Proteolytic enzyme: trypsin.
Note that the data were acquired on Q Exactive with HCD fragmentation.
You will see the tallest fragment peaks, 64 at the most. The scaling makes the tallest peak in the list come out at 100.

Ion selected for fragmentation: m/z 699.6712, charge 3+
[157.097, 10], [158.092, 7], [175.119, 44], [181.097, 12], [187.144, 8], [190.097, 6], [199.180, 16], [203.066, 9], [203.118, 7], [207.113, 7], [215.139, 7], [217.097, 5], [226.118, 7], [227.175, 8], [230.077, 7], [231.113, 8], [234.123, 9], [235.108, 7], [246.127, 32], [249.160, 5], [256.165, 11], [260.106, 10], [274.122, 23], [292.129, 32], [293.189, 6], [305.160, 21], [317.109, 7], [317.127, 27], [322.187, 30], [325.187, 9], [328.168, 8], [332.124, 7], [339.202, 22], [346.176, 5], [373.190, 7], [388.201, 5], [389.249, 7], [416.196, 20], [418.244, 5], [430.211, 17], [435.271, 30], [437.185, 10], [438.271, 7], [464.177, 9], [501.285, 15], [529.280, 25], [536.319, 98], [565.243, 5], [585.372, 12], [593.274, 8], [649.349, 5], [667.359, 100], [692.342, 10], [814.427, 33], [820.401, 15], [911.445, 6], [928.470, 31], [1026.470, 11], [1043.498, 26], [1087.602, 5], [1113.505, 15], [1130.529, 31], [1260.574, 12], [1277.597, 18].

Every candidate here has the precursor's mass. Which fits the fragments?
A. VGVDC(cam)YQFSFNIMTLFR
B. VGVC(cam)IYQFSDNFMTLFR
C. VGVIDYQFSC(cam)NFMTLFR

B fits best. How many b and y ions match? 7 for A, 16 for B and 9 for C.

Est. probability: 99%
Assigned peaks:
  667.359 y5+
  536.319 y4+
  175.119 y1+
  814.427 y6+
  292.129 YQ internal
  246.127 C(cam)I-CO internal
  1130.529 y9+
  928.470 y7+
  322.187 y2+
  435.271 y3+
  317.127 GVC(cam) internal
  1043.498 y8+
  529.280 b5+
  274.122 C(cam)I internal
  305.160 y2-NH3+
  416.196 b4+
  1277.597 y10+
  430.211 GVC(cam)I internal
  1113.505 y9-NH3+
  501.285 a5+
  820.401 b7+
  1260.574 y10-NH3+
  1026.470 y8-NH3+
  256.165 b3+
  692.342 b6+
  260.106 VC(cam) internal
  437.185 C(cam)IY internal
  157.097 b2+
  203.066 SD internal
  464.177 FSDN internal
  328.168 MTL-H2O internal
  187.144 TL-CO internal
  158.092 y1-NH3+
  235.108 FS internal
  215.139 TL internal
  230.077 DN internal
  317.109 SDN internal
  207.113 FS-CO internal
  373.190 VC(cam)I internal
  911.445 y7-NH3+
  388.201 a4+
  565.243 C(cam)IYQ internal
  217.097 FS-H2O internal
  418.244 y3-NH3+
  649.349 y5-H2O+
  346.176 MTL internal